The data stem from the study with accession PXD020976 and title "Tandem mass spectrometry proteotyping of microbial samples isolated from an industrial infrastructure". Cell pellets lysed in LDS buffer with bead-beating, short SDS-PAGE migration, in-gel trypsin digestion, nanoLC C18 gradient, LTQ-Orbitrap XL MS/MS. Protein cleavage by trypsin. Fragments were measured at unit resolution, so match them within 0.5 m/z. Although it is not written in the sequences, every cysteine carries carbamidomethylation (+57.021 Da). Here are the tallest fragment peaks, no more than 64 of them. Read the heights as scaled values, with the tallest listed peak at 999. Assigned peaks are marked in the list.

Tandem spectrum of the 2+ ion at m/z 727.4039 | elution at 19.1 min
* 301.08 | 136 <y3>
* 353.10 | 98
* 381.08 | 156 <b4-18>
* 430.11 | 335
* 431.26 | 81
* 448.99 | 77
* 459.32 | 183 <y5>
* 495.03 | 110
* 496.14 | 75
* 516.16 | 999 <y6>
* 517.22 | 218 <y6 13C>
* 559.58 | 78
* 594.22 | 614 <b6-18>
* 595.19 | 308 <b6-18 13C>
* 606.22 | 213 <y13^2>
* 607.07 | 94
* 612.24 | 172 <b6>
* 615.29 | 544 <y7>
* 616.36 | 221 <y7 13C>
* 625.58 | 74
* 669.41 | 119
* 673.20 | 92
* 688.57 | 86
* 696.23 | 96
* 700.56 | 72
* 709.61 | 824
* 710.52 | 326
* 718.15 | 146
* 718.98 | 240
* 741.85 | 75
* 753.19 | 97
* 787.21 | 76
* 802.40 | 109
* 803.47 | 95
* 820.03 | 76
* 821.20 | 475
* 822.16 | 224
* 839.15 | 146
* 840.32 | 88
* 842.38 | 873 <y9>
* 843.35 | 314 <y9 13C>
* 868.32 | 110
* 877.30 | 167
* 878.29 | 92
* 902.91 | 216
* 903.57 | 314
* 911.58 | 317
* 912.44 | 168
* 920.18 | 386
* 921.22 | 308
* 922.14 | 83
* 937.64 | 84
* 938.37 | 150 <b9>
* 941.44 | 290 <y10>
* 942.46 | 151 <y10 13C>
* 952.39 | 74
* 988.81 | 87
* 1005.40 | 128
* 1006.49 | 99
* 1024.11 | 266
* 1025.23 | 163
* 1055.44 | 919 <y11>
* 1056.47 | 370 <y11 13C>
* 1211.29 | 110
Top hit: ELGVNVNLVGGTGPK, probability 0.99
Mods: none
Precursor mass error: -0.3 ppm
Matched intensity: 47%
Bonds covered: 8 of 14
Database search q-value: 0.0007
Protein match: Acetyltransferase component of pyruvate dehydrogenase complex (aceF, A0A7X2HMK5)
Neutral mass: 1452.793 Da
Residues whose order the peaks leave open: E1-L2, G3-V4, N7-L8, G11-T12, G13-K15